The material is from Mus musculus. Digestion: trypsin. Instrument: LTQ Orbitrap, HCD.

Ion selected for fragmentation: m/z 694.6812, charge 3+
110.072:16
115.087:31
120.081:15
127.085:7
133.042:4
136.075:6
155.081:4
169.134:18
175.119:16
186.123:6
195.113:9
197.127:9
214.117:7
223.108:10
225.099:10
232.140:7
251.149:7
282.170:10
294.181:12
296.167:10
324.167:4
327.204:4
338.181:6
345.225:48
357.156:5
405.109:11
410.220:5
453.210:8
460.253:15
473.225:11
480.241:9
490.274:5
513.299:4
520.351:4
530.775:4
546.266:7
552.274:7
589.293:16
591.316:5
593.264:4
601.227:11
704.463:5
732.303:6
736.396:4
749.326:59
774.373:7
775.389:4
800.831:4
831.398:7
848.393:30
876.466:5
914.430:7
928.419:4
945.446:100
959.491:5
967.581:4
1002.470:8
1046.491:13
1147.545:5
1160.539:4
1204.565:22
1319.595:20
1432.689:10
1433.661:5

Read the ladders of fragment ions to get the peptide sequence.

In neutral form, the 3+ precursor at m/z 694.6812 has a mass of 2081.022 Da.

The y series is read from the C-terminus and starts from water plus a proton (19.018):
y1 175.119: +156.101 = R
y2 232.140: +57.021 = G
y3 345.225: +113.085 = L/I
y4 460.253: +115.028 = D
y5 589.293: +129.040 = E
y6 749.326: +160.033 = C(+57.02)
y7 848.393: +99.067 = V
y8 945.446: +97.053 = P
y9 1046.491: +101.045 = T
y10 1147.545: +101.054 = T
y11 1204.565: +57.020 = G
y12 1319.595: +115.030 = D
y13 1432.689: +113.094 = L/I
The last y ion falls 649.34 short of MH+, which corresponds to an unresolved gap

With a proton (1.007) as the starting point, the b ladder from the N-terminus reads:
b2 214.117: +213.110 = a gap that could be G + R, or N + V
b3 327.204: +113.087 = L/I
b ion 513.299: +186.095 = a gap that could be W, or S + V

From b 513.299, y 1432.689 and the neutral mass: 137.05 = H

Together the steps give [213.110 Da]L[186.095 Da]HLDGTTPVC[Carbamidomethyl]EDLGR, with each open stretch written as its mass. Read L as L or I.

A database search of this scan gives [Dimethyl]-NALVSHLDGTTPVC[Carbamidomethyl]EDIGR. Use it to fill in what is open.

- [Dimethyl]-NA: calculated 213.111, observed 213.110
- VS: calculated 186.100, observed 186.095
Whole peptide: calculated 2081.021 Da, measured 2081.022.

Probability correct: 90%
Fragment ions:
175.119 y1
232.140 y2
345.225 y3
460.253 y4
589.293 y5
749.326 y6
848.393 y7
945.446 y8
473.225 y8^2+
1046.491 y9
1147.545 y10
1204.565 y11
1319.595 y12
1432.689 y13
214.117 b2
327.204 b3
513.299 b5
732.303 y6-17
928.419 y8-17
115.087 a1
186.123 a2
169.134 internal PV-28
197.127 internal PV
225.099 internal SH
251.149 internal HL
324.167 internal VSH
338.181 internal SHL
405.109 internal C[Carbamidomethyl]ED
453.210 internal SHLD
601.227 internal PVC[Carbamidomethyl]ED
110.072 imm H
133.042 imm C(cam)